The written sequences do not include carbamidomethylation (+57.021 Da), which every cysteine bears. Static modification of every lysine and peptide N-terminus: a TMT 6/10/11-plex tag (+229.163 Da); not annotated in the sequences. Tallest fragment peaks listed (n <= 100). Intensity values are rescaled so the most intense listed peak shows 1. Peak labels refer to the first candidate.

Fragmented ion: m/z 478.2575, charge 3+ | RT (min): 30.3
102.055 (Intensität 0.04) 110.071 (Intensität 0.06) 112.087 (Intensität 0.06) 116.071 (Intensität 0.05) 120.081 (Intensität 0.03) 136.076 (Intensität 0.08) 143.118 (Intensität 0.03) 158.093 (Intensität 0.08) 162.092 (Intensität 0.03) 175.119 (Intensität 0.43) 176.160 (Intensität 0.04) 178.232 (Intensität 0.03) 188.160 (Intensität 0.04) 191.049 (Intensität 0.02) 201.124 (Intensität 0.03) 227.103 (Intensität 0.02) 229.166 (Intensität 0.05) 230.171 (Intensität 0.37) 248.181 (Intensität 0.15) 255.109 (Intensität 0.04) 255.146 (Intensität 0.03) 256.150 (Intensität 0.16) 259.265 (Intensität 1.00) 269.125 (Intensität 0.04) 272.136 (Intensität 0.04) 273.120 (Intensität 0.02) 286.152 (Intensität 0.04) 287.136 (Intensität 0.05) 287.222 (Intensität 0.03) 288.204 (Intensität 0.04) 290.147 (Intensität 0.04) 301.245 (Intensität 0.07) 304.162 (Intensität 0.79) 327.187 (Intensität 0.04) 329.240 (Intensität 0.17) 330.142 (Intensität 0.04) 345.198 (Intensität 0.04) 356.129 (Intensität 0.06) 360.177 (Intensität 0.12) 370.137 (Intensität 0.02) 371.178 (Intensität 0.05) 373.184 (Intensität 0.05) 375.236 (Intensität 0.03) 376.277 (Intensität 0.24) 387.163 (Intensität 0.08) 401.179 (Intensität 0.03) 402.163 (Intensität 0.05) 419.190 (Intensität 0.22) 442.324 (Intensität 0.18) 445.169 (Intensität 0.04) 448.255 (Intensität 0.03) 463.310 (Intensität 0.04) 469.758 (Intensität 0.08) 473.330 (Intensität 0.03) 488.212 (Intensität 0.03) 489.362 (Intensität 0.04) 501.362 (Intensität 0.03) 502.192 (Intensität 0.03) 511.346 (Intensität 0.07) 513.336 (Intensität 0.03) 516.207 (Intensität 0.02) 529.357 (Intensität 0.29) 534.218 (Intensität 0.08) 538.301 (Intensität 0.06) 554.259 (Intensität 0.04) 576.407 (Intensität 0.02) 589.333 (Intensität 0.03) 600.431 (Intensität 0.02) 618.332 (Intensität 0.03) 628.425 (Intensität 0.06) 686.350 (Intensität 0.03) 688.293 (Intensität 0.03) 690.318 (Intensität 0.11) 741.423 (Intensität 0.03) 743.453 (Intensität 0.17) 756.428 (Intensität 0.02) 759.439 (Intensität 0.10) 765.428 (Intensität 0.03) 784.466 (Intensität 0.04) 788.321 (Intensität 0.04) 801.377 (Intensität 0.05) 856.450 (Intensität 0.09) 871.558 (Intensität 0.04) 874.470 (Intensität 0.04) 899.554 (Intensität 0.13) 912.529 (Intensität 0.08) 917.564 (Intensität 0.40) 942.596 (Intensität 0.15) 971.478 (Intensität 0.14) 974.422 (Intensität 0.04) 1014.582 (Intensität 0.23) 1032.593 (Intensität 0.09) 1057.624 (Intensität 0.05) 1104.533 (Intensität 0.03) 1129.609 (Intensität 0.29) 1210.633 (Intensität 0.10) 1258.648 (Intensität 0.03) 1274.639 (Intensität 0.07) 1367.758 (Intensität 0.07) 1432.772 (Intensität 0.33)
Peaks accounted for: 175.12 y(1) +R, 304.16 y(2) +E, 419.19 y(3) +N[Deamidated], 534.22 y(4) +D, 690.32 y(5) +R, 1104.53 y(9), 329.24 b(1) +V, 442.32 b(2) +L, 529.36 b(3) +S, 628.43 b(4) +V, 743.45 b(5) +D, 899.55 b(6) +R, 1014.58 b(7) +D, 1129.61 b(8) +N[Deamidated], 1258.65 b(9) +E, 158.09 y(1)-NH3, 286.15 y(2)-H2O, 287.14 y(2)-NH3, 401.18 y(3)-H2O, 402.16 y(3)-NH3, 516.21 y(4)-H2O, 788.32 y(6)-NH3, 974.42 y(8)-NH3, 511.35 b(3)-H2O, 301.25 a(1), 501.36 a(3), 600.43 a(4), 871.56 a(6), 1432.77 precursor, 387.16 int(DRD), 502.19 int(DRDN[Deamidated]), 102.06 imm E, 112.09 imm R-NH3, 230.17 whole tag
Top hit: VLSVDRDN[Deamidated]ER
Assignment confidence: 0.99
Error: -1.0 ppm | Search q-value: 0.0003 | Organism: Bacillus subtilis | Order not fixed by the main ion series: none

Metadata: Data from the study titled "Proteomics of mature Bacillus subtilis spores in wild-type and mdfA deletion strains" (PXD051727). Sampled organism(s): Bacillus subtilis PY79. Recorded for this sample: strain: PY79; material: mature spores; extract: high pH reversed-phase peptide fraction; fraction: 1. Digest: trypsin. The instrument was Orbitrap Fusion.